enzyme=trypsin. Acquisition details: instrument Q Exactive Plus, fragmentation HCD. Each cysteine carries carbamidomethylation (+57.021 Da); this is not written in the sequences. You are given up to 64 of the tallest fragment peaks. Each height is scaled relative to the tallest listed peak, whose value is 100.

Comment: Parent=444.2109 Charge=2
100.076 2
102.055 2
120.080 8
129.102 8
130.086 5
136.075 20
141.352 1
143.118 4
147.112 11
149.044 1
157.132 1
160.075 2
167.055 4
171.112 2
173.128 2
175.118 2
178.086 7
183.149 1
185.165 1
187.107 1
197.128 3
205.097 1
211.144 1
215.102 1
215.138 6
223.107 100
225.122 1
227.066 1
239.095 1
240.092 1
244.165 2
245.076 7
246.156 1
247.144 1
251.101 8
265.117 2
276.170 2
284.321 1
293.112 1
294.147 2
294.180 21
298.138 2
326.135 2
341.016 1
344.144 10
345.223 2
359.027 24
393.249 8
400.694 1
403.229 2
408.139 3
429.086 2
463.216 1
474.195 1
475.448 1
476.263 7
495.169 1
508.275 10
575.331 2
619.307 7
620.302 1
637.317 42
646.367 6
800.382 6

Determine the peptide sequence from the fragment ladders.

The uncharged mass of the precursor at m/z 444.2109 (2+) is 886.407 Da.

y series, C-terminal end first, starting from the mass of water plus a proton (19.018):
y1 147.112: +128.094 = K
y2 294.180: +147.068 = F
y3 393.249: +99.069 = V
y4 508.275: +115.026 = D
y5 637.317: +129.042 = E
y6 800.382: +163.065 = Y
Difference between MH+ and the last y ion: 87.03 = S

Reading from the N-terminal end, the b series starts at a proton (1.007):
b2 251.101: +250.094 = a mass that would fit S + Y
b4 495.169: +244.068 = a mass that would fit D + E
From the end of the b ladder to the whole peptide (MH+, less water): 374.23 = residues not identified by this step

The matched peptide reads SYEDVFK and has a calculated mass of 886.407 Da.

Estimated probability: 99%
Matched peaks: 102.055 = immonium E, 120.080 = immonium F, 129.102 = y1-H2O+, 130.086 = y1-NH3+, 136.075 = immonium Y, 147.112 = y1+, 187.107 = int. DV-CO, 215.102 = int. DV, 223.107 = a2+, 227.066 = int. ED-H2O, 245.076 = int. ED, 247.144 = int. VF, 251.101 = b2+, 265.117 = int. YE-CO, 276.170 = y2-H2O+, 293.112 = int. YE, 294.180 = y2+, 326.135 = int. EDV-H2O, 344.144 = int. EDV, 393.249 = y3+, 400.694 = y6++, 408.139 = int. YED, 495.169 = b4+, 508.275 = y4+, 619.307 = y5-H2O+, 637.317 = y5+, 800.382 = y6+